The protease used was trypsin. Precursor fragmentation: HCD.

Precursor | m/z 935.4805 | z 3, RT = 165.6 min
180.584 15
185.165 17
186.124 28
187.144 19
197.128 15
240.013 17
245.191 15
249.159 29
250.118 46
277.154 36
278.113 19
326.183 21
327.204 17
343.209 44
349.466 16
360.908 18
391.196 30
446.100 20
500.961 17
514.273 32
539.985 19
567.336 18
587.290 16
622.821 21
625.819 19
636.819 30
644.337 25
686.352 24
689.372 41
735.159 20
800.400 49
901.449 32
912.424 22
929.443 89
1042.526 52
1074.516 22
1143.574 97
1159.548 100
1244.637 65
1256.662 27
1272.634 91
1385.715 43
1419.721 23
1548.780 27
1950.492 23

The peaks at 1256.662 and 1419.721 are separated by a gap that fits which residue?
The separation is 163.059, consistent with tyrosine (Y) at residue mass 163.063.

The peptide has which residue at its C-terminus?
That is arginine (R).

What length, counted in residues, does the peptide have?
26 residues long.

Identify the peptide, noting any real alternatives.
NASFLRPDNSGILYLTIENATGNPAR (prob. 0.99)

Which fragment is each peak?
{"y3": 343.209, "y5": 514.273, "y7": 686.352, "y8": 800.400, "y9": 929.443, "y10": 1042.526, "y11": 1143.574, "y12": 1256.662, "y13": 1419.721, "b6": 689.372, "b8": 901.449, "b11": 1159.548, "b12": 1272.634, "b12^2": 636.819, "b13": 1385.715, "b14": 1548.780, "y3-17": 326.183, "y9-17": 912.424, "a12": 1244.637, "internal LY-28": 249.159, "internal LY": 277.154}

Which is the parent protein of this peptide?
N-acetylmuramoyl-L-alanine amidase (amiB, Q8KGB4), residues 201 to 226.

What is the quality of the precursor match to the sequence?
Calculated m/z 935.4824 implies an error of -2.0 ppm.

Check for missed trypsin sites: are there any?
None present.